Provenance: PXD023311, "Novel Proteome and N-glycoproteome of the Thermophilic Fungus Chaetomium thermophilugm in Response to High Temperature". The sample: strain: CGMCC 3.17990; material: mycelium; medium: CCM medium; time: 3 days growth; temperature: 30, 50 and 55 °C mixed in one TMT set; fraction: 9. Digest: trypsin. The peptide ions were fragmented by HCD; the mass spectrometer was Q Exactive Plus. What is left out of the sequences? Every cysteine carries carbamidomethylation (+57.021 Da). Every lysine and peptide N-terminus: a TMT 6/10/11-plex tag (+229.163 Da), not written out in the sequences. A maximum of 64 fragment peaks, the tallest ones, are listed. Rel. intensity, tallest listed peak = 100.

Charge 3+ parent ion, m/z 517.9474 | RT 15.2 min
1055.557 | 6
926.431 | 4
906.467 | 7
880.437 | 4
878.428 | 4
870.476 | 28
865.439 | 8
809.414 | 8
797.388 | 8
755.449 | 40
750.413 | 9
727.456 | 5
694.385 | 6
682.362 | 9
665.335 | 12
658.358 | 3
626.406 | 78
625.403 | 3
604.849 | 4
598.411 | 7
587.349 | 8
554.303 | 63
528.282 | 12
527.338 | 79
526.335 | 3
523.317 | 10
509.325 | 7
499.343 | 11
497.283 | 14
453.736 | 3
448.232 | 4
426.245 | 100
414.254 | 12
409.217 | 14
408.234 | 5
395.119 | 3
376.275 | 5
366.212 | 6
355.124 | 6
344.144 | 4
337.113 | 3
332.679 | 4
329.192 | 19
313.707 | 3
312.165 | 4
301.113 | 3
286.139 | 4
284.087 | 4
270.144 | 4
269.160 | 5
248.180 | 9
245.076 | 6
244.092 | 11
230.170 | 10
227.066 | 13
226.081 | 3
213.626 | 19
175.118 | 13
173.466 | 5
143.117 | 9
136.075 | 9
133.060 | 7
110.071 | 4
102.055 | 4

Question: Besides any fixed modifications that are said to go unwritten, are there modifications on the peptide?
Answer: None to report.

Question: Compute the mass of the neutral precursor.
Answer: Applying (m/z − 1.00728) × 3 yields 1550.820 Da.

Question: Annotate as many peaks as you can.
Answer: 175.118 y1 +R, 329.192 y3 +PG, 426.245 y4 +P, 213.626 y4 2+, 497.283 y5 +A, 554.303 y6 +G, 682.362 y7 +Q, 797.388 y8 +D, 926.431 y9 +E, 414.254 b2 +PS, 527.338 b3 +L, 626.406 b4 +V, 755.449 b5 +E, 870.476 b6 +D, 1055.557 b8 +QG, 312.165 y3-NH3, 408.234 y4-H2O, 409.217 y4-NH3, 665.335 y7-NH3, 509.325 b3-H2O, 499.343 a3, 598.411 a4, 727.456 a5, 227.066 ED-H2O internal, 244.092 DQ internal, 245.076 ED internal, 301.113 DQG internal, 344.144 VED internal, 102.055 immonium E, 230.170 cleaved tag

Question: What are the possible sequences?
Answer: PSLVEDQGAPPGR (99%)

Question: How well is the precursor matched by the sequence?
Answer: Against the calculated m/z of 517.9491, the error is -3.3 ppm.

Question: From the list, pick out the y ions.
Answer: y1, y3, y4, y5, y6, y7, y8 and y9.

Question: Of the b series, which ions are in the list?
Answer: b2, b3, b4, b5, b6 and b8.

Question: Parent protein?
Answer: Trehalose-6-phosphate synthase (CTHT_0019220, G0S308, Chaetomium thermophilum), residues 2 to 14.